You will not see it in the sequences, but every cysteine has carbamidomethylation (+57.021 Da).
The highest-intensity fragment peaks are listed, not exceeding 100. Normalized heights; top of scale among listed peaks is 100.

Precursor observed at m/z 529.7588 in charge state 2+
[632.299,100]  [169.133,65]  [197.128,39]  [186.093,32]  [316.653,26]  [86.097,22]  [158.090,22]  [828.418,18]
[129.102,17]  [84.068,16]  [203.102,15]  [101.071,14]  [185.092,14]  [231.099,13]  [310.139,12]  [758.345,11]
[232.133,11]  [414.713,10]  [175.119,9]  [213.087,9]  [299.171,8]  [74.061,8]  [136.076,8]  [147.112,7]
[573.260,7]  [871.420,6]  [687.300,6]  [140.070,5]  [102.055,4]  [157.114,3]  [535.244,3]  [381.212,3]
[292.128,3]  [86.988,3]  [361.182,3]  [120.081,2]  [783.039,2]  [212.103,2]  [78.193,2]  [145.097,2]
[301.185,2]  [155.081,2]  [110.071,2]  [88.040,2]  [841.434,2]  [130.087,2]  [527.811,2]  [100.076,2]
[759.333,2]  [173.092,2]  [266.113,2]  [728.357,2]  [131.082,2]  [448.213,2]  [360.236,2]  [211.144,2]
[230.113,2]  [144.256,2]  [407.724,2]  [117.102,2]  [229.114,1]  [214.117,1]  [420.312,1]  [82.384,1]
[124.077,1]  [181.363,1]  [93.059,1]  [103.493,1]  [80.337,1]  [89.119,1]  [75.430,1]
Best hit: ETPVPSSEGR
Match probability: 99%
Modifications: none | Molecular formula: C43H71N13O18 | Calculated mass: 1057.5040 Da | Precursor error: -0.9 ppm | Cleavages seen: 6 of 9 | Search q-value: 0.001 | Measured neutral mass: 1057.503 Da
Fragment matches:
632.30: y6
316.65: y6++
158.09: y1-NH3
828.42: y8
203.10: a2
231.10: b2
310.14: b3-H2O
414.71: y8++
175.12: y1
213.09: b2-H2O
74.06: imm T
102.06: a1
535.24: y5
381.21: internal PVPS
361.18: y3
448.21: y4

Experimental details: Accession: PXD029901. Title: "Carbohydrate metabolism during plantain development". Sample source (organism): Musa AAB Group. The sample: material: fruit pulp; extract: phenol extraction, ammonium acetate precipitation, tryptic digest. Digestion of the proteins employed trypsin. The mass spectrometer was Q Exactive.